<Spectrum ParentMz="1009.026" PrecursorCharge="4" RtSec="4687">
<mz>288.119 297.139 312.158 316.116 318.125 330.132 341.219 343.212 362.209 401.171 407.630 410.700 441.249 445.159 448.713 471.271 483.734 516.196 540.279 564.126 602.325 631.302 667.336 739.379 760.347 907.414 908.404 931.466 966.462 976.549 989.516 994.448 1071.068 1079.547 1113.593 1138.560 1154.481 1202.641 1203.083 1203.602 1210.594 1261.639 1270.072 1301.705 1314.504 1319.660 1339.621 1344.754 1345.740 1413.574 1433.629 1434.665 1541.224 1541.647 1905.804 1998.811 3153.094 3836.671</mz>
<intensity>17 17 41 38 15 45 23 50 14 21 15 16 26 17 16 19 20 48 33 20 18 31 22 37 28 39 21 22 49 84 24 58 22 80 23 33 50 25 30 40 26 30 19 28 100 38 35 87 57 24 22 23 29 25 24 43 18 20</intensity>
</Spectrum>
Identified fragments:
y6 739.379
y8 989.516
y11 1319.660
y16++ 931.466
y20++ 1138.560
y21++ 1203.083
b4 441.249
b11 1202.641
b12 1301.705
y4-H2O 471.271
ID: [+43.0058]-GVQIQAHPSQLVLTLEGEDLGELDKAMQHISYLNSR
Estimated confidence: very weak
Not ruled out: none in contention

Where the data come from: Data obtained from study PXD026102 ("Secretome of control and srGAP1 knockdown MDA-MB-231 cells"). Source organism: Homo sapiens. The study asks how knockdown of the Rho GTPase-activating protein srGAP1 changes the proteins secreted by MDA-MB-231 breast cancer cells, in relation to metastasis. Conditioned media from control and srGAP1 shRNA knockdown cells were compared by label-free proteomics, with three biological replicates each measured in technical duplicate. Sample conditions: strain: MDA-MB-231; material: conditioned medium (secretome); health: breast cancer; time: 48 h conditioning. Enzymatic digestion was performed using trypsin. Recorded on Q Exactive HF.